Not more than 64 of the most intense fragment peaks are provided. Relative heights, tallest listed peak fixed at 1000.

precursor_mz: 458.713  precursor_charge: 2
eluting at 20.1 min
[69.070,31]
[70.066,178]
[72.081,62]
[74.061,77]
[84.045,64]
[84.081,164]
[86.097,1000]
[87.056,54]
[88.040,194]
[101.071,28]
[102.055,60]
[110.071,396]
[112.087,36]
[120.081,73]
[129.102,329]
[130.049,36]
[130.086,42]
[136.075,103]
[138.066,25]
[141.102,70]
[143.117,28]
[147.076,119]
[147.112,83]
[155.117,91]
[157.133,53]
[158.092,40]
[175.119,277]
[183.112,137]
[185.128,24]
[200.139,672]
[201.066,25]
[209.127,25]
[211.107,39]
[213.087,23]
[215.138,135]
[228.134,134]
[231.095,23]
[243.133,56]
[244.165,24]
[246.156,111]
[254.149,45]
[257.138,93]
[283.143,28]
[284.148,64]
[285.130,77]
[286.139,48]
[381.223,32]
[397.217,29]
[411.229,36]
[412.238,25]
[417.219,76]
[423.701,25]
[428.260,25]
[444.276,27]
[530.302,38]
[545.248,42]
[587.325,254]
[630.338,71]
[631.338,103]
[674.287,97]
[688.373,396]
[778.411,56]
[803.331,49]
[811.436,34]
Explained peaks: L/I immonium at 86.097, y1 at 175.119, a2 at 215.138, y2 at 246.156, y5 at 674.287, E-18 immonium at 84.045, E immonium at 102.055, b2 at 243.133, y6 at 803.331, y4 at 545.248, y1-17 at 158.092, R-17 immonium at 112.087
First choice: IEEC[+125.0477]AAR, 0.90
PTMs: N-ethylmaleimide on C4
Elemental formula: C37H61N11O14S
Calculated monoisotopic mass: 915.4120 Da
Explained intensity: 28%
Cleavages seen: 5 of 6
From protein: Methylmalonyl-CoA mutase, mitochondrial (Mmut, D3ZKG1)
Location: 551-557
Organism: Rattus norvegicus
Measured neutral mass: 915.411 Da
Stretches of unproven order: C4-A5
Likely also present: NLTGLNQR/2 at m/z 458.25, with b2 at 228.134, y3 at 417.219, y4 at 530.302, y5 at 587.325, y6 at 688.373

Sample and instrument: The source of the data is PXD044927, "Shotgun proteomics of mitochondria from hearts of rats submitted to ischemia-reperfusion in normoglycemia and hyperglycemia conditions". Taxonomy: Rattus norvegicus. Study of how hyperglycemia affects heart sensitivity to ischemia-reperfusion. Isolated rat hearts were perfused ex vivo with normoglycemic or hyperglycemic Krebs-Henseleit buffer and submitted to ischemia-reperfusion, and cardiac mitochondria were analysed by label-free shotgun proteomics. Sample conditions: material: cardiac mitochondria; treatment: ex vivo ischemia-reperfusion; medium: hyperglycemic Krebs-Henseleit buffer. enzyme=trypsin. Note that the instrument was Q Exactive HF.